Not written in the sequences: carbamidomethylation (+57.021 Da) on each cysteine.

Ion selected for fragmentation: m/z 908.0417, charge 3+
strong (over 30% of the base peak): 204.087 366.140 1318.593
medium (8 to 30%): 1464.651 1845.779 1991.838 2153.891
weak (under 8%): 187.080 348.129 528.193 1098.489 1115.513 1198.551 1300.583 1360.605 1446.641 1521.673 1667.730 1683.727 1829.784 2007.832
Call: unassigned
Neutral mass: 2721.103 Da

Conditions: Protease for the digest: trypsin. The spectra come from Q Exactive HF, and fragmentation was by CID.